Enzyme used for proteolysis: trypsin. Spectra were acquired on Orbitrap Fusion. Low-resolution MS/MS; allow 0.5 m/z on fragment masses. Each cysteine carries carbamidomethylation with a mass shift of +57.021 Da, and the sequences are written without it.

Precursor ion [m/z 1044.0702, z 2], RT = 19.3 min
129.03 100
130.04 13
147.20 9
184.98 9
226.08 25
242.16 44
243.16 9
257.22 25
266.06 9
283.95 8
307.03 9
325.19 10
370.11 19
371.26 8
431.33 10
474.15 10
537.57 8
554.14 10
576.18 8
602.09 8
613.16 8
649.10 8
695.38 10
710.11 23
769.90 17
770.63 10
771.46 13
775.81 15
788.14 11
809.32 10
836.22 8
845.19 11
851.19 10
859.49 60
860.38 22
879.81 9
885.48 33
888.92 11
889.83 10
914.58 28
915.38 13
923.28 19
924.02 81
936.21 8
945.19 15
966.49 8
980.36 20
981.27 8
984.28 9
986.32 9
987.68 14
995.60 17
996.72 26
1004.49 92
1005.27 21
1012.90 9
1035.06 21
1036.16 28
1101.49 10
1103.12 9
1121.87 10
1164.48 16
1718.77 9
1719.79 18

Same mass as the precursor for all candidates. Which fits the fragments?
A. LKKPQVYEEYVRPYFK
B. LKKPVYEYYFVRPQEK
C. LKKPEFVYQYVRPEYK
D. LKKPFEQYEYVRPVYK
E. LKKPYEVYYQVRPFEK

Pick A, LKKPQVYEEYVRPYFK. Match counts for b and y ions: 11 for A, 6 for B, 9 for C, 8 for D and 7 for E.

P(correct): 99%
Ions assigned: y1-H2O at 129.03; y1 at 147.20; b2 at 242.16; b3 at 370.11; y4 at 554.14; y5 at 710.11; y6 at 809.32; y13^2 at 859.49; y14^2 at 923.28; b8 at 986.32; y15^2 at 987.68; precursor-H2O^2 at 1035.06; y8 at 1101.49